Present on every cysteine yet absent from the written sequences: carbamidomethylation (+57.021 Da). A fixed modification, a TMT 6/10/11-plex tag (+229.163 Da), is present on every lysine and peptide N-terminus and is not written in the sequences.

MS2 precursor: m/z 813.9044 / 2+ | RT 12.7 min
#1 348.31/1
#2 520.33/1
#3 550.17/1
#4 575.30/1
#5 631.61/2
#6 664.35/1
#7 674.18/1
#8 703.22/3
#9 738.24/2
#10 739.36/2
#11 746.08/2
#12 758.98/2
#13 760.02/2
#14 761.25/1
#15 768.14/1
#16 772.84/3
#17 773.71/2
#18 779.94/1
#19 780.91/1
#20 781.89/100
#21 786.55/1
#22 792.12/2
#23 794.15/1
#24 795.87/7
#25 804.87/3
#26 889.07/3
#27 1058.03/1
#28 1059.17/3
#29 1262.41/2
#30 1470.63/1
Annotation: 703.22 is b4, 760.02 is b5, 889.07 is b6, 804.87 is parent-H2O²⁺
Interpretation: NCAQGEGSM[Oxidation]AK
Confidence: 0.75
Next best: QEGSEEGMYVLR (prob. 0.05)
More than one peptide fits the precursor and some of the fragments.
Observed mass: 1625.794 Da

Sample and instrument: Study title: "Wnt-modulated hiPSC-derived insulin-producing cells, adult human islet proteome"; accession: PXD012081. The sample is from Homo sapiens. Sample details: run type: fraction series; material: hiPSC-derived pancreatic endocrine cells and adult pancreatic islets (mixed in TMT pool); extract: basic pH reversed-phase peptide fraction. enzyme=trypsin. Precursors were fragmented using CID; instrument: Orbitrap Fusion. Expect fragment mass errors of up to 0.5 m/z.